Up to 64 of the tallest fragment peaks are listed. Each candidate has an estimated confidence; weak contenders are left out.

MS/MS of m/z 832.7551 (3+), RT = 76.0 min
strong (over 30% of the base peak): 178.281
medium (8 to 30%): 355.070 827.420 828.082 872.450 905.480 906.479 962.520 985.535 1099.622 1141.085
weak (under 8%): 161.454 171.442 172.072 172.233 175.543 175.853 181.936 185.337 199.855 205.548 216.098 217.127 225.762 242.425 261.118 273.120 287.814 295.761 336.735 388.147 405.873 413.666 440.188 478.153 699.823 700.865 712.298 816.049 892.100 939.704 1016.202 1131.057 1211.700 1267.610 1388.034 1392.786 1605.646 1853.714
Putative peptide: TNGDWINQNQNLLITFSDFKK (probable)
Modified residues: none | Calculated mass: 2495.2445 Da | Intensity explained: 19% | Bonds covered: 7 of 20 | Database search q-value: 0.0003 | From protein: SPbeta prophage-derived uncharacterized protein YopQ (yopQ, O34448) | Protein's organism: Bacillus subtilis | Observed mass: 2495.243 Da | Order taken from the database: T1-N2, W5-I6, N7-N11, T15-K21
Ion assignments:
y7 872.450
y8 985.535
y10 1211.700
y15^2+ 905.480
y19^2+ 1141.085
b2 216.098
b3 273.120
b4 388.147

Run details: Organism: Bacillus subtilis subsp. subtilis str. 168. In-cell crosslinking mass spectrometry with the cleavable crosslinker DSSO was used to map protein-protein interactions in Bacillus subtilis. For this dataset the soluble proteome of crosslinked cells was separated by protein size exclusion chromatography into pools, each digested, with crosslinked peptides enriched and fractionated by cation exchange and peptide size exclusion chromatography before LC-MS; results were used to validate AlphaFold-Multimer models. Cells crosslinked in suspension with DSSO, lysed; soluble proteome fractionated by protein SEC into pools; tryptic digestion; crosslinked peptides enriched by SCX and separated by peptide SEC; Orbitrap Fusion Lumos or Q Exactive HF LC-MS/MS. Experimental condition: strain: 168; material: cells, soluble proteome; treatment: in-cell crosslinking with DSSO; extract: crosslinked peptides enriched by cation exchange and size exclusion chromatography. Protease used: trypsin. MS instrument: Orbitrap Fusion Lumos.